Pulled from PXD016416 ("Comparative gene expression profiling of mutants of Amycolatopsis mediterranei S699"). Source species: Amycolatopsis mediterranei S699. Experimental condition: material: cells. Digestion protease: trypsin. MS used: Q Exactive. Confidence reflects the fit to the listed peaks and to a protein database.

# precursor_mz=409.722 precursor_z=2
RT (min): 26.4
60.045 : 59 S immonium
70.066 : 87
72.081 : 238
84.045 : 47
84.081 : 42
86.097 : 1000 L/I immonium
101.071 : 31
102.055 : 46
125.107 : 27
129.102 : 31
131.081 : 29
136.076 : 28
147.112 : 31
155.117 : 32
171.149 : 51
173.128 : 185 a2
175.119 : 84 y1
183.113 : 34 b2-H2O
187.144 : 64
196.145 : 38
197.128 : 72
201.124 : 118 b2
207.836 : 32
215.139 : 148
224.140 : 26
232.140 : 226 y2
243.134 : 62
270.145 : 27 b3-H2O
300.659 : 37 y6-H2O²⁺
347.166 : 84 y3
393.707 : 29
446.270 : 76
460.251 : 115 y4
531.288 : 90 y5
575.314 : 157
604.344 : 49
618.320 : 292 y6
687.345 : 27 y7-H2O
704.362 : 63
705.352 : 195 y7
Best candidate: LSSALDGR
Match probability: 0.99
Not ruled out: none close
Formula: C33H59N11O13
Share of listed intensity explained: 63%
Cleavages seen: 7 of 7
Protein's organism: Amycolatopsis mediterranei
Observed mass: 817.429 Da